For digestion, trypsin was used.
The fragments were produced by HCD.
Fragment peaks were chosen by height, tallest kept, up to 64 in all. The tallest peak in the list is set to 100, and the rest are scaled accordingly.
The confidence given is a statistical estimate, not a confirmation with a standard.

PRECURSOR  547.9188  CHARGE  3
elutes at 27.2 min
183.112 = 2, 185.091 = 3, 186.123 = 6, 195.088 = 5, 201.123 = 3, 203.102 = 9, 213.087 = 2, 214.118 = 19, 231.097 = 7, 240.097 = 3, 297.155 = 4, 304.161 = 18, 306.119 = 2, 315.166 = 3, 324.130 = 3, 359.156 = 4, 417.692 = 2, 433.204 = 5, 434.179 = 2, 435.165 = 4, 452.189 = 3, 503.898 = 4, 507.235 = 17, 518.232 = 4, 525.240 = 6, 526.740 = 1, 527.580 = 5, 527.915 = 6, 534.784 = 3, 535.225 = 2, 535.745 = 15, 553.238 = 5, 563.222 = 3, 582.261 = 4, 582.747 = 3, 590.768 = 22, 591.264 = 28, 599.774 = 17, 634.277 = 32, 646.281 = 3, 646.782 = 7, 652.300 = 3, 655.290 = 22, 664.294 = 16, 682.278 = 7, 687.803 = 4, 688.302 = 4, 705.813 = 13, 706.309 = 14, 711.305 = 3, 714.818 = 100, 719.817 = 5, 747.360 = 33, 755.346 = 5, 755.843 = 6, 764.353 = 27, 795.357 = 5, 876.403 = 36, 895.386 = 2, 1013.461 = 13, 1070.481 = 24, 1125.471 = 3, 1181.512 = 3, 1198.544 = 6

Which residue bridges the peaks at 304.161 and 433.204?
The gap amounts to 129.043; the matching residue is glutamate (E) at residue mass 129.043.

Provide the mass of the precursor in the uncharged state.
M = (m/z − 1.00728) × 3 = 1640.735 Da.

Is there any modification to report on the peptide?
Affirmative: carbamylation on the N-terminus.

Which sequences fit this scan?
[Carbamyl]-AVTEQGHELSNEER
Conf.: 0.99

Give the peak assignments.
  183.112 internal VT-H2O
  186.123 a2
  195.088 internal GH
  201.123 internal VT
  203.102 internal TE-CO
  213.087 internal TE-H2O
  214.118 b2
  231.097 internal TE
  297.155 b3-H2O
  304.161 y2
  306.119 internal GHE-H2O
  315.166 b3
  324.130 internal GHE
  359.156 internal TEQ
  433.204 y3
  452.189 internal EQGH
  507.235 y8++
  526.740 y9-H2O++
  535.745 y9++
  590.768 y10-H2O++
  591.264 y10-NH3++
  599.774 y10++
  634.277 y5
  655.290 y11-H2O++
  664.294 y11++
  705.813 y12-H2O++
  706.309 y12-NH3++
  714.818 y12++
  747.360 y6
  755.346 y13-H2O++
  755.843 y13-NH3++
  764.353 y13++
  876.403 y7
  895.386 b8
  1013.461 y8
  1070.481 y9
  1181.512 y10-NH3
  1198.544 y10

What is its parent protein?
14-3-3 protein beta/alpha (YWHAB, P31946), residues 30 to 43.

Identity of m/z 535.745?
The annotation at m/z 535.745 is y9++, which stands for the last 9 residues (GHELSNEER), charge 2+.